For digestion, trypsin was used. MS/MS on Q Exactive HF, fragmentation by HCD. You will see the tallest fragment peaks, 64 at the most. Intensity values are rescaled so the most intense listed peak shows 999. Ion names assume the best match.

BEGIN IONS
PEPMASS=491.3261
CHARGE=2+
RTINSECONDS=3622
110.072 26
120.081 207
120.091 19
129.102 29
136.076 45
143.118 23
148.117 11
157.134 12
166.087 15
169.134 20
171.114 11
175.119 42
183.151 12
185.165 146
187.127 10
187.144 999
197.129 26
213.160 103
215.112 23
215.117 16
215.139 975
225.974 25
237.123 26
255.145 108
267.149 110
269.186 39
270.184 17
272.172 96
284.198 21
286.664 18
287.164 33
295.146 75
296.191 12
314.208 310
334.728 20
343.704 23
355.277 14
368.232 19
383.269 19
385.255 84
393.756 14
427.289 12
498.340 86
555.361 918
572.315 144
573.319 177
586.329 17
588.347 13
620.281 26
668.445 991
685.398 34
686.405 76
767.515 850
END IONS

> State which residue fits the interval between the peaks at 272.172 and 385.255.
Observed difference: 113.083. Matching residue: leucine or isoleucine (L/I). Residue mass: 113.084.

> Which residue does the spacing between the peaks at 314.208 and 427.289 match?
The residue matching the gap of 113.081 is leucine or isoleucine (L/I), residue mass 113.084.

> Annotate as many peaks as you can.
175.119 (y1); 272.172 (y2); 385.255 (y3); 498.340 (y4); 555.361 (y5); 668.445 (y6); 334.728 (y6++); 767.515 (y7); 215.139 (b2); 314.208 (b3); 427.289 (b4); 255.145 (y2-NH3); 368.232 (y3-NH3); 197.129 (b2-H2O); 187.144 (a2); 143.118 (internal-LG-CO); 171.114 (internal-LG); 185.165 (internal-LV-CO); 213.160 (internal-LV); 270.184 (internal-VLG); 284.198 (internal-LGL); 383.269 (internal-LVLG)

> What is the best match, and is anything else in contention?
TLVLGLLPR
Match probability: 99%

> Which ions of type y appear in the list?
y1, y2, y3, y4, y5, y6 and y7.

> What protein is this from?
Platelet-activating factor acetylhydrolase IB subunit alpha1 (pafah1b3, A0A2U9AXC7), residues 134 to 142.

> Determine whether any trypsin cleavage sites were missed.
No missed cleavages.